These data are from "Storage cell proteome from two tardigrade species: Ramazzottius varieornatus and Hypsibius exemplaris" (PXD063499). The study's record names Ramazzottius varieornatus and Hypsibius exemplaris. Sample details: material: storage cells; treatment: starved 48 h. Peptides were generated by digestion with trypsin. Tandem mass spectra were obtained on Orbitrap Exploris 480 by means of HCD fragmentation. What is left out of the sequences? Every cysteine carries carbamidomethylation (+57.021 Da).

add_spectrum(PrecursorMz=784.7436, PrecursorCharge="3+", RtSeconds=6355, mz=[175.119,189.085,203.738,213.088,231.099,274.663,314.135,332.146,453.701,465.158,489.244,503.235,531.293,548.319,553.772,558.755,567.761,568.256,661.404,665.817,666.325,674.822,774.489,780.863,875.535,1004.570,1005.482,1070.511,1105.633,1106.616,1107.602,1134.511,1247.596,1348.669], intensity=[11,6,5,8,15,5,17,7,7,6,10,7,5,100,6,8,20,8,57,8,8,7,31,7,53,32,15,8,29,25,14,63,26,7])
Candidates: {"STEM[Oxidation]VARDVEITETLLPLYR": "99%"}
Mods: oxidation on M4
Elemental formula: C102H170N26O35S
Monoisotopic mass: 2351.2043 Da
Error: +2.0 ppm
Backbone bonds with an ion: 12 of 19
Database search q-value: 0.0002
Protein: Vitellogenin (RvY_01073-1, A0A1D1UL42)
Location: 676-695
Marked peaks: 548.319 = y4, 1134.511 = b10, 661.404 = y5, 875.535 = y7, 1004.570 = y8, 774.489 = y6, 1105.633 = y9, 1247.596 = b11, 567.761 = b10^2, 314.135 = int TET-H2O, 231.099 = int TE, 1005.482 = b9, 175.119 = y1, 666.325 = b12-H2O^2 13C, 1070.511 = b10-CH4SO, 558.755 = b10-H2O^2, 665.817 = b12-H2O^2, 213.088 = int TE-H2O, 453.701 = b8^2, 503.235 = b9^2, 780.863 = b14-H2O^2, 332.146 = int TET, 674.822 = b12^2, 189.085 = b2, 465.158 = b4, 531.293 = y4-NH3, 274.663 = y4^2